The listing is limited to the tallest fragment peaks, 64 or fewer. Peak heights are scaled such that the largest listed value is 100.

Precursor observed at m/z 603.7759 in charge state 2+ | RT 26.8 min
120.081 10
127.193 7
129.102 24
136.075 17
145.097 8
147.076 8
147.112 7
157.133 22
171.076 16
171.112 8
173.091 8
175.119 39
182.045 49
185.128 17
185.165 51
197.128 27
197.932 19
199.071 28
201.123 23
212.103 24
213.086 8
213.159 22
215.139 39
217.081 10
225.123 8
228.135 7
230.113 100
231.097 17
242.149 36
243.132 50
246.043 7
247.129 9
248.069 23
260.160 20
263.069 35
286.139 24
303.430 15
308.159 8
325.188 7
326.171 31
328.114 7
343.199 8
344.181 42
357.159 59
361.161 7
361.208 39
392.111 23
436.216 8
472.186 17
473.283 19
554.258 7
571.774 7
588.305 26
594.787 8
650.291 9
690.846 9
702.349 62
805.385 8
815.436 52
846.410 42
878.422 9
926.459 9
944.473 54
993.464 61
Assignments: {"y1+ +R": 175.119, "y4+ +LNA": 473.283, "y5+ +D": 588.305, "y6+ +N": 702.349, "y7+ +L": 815.436, "y8+ +E": 944.473, "b2+ +DM[+15.9949]": 263.069, "b3+ +E": 392.111, "y8-H2O+": 926.459, "b2-CH4SO+": 199.071, "b3-CH4SO+": 328.114, "precursor-CH4SO++": 571.774}
Candidates:
1. DM[+15.9949]ELNDLNAR, 0.99
Mods: oxidation on M2
Chemical formula: C47H79N15O20S
Calculated monoisotopic mass: 1205.5347 Da
Error: +2.1 ppm
Source protein: Myosin-10 (Myh10, A0A2B4SU04)
Position in protein: 1144-1153
Species: Stylophora pistillata
Order not fixed by the main ion series: D1-M2, L7-A9

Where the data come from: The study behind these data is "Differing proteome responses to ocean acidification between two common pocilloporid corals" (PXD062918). The specimen is from Stylophora pistillata. Conditions of this sample: material: whole body tissue; treatment: seawater pCO2 ~480 ppm (control); time: 62 days; medium: seawater at 28 C; method: Q Exactive HF, label-free. Enzyme: trypsin. MS/MS fragmentation: HCD.